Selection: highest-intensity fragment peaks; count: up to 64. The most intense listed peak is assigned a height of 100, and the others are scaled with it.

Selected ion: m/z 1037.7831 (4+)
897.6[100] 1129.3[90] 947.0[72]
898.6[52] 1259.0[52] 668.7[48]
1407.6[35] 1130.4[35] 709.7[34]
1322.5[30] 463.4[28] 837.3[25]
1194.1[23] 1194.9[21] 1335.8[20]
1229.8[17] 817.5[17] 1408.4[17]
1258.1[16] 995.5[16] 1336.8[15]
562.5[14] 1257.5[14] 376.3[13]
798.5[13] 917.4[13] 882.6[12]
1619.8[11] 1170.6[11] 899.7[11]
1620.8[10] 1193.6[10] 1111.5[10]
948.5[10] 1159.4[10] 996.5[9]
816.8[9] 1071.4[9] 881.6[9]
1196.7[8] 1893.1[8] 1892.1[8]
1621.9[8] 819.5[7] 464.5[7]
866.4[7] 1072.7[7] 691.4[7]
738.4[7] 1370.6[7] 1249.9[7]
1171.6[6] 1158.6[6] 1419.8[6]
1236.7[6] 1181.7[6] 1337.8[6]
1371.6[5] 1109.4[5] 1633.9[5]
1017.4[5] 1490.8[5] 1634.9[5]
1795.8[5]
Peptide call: (tmt)-LLNVEVPQNVGLEQEPVEVAEPEEAEEEQEVSK(tmt)
Match confidence: 0.99
Modified residues: a TMT 6/10/11-plex tag on the N-terminus and a TMT 6/10/11-plex tag on K33
Elemental formula: C174[13C]8H293N41[15N]2O66
Precursor error: -1.7 ppm
Explained intensity: 58%
Protein match: Inner centromere protein (Incenp, Q9WU62)
Protein positions: 338-370
Organism: Mus musculus
Neutral mass: 4147.103 Da
Stretches of unproven order: L1-E5, P7-N9, G11-L12, V17-E18, P22-E27
Fragment ions:
897.6[100] [b6] 1129.3[90] [y18²⁺] 947.0[72] [unassigned]
898.6[52] [b6 M+1] 1259.0[52] [b21²⁺] 668.7[48] [b10²⁺]
1407.6[35] [y23²⁺] 1130.4[35] [unassigned] 709.7[34] [unassigned]
1322.5[30] [y21²⁺] 463.4[28] [y2] 837.3[25] [unassigned]
1194.1[23] [unassigned] 1194.9[21] [unassigned] 1335.8[20] [b10]
1229.8[17] [unassigned] 817.5[17] [unassigned] 1408.4[17] [unassigned]
1258.1[16] [y20²⁺] 995.5[16] [b16²⁺] 1336.8[15] [b10 M+1]
562.5[14] [y3] 1257.5[14] [unassigned] 376.3[13] [y1]
798.5[13] [b5] 917.4[13] [y14²⁺] 882.6[12] [unassigned]
1619.8[11] [unassigned] 1170.6[11] [unassigned] 899.7[11] [unassigned]
1620.8[10] [unassigned] 1193.6[10] [y19²⁺] 1111.5[10] [unassigned]
948.5[10] [y6] 1159.4[10] [unassigned] 996.5[9] [unassigned]
816.8[9] [unassigned] 1071.4[9] [unassigned] 881.6[9] [y13²⁺]
1196.7[8] [unassigned] 1893.1[8] [b15 M+1] 1892.1[8] [b15]
1621.9[8] [unassigned] 819.5[7] [y5] 464.5[7] [y2 M+1]
866.4[7] [unassigned] 1072.7[7] [unassigned] 691.4[7] [y4]
738.4[7] [unassigned] 1370.6[7] [unassigned] 1249.9[7] [b21-H2O²⁺]
1171.6[6] [unassigned] 1158.6[6] [b19²⁺] 1419.8[6] [unassigned]
1236.7[6] [b9] 1181.7[6] [unassigned] 1337.8[6] [unassigned]
1371.6[5] [unassigned] 1109.4[5] [b18²⁺] 1633.9[5] [unassigned]
1017.4[5] [unassigned] 1490.8[5] [unassigned] 1634.9[5] [unassigned]
1795.8[5] [unassigned]

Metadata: organism=Mus musculus. The sample: strain: embryonic stem cells; material: cells; extract: CAPTURE2.0 biotin pull-down (biotinylated dCas9 with MIR-targeting sgRNAs). Protease: trypsin. Spectra were acquired by CID fragmentation; the instrument was Orbitrap Eclipse. Fragment masses are of low resolution, good to about 0.5 m/z.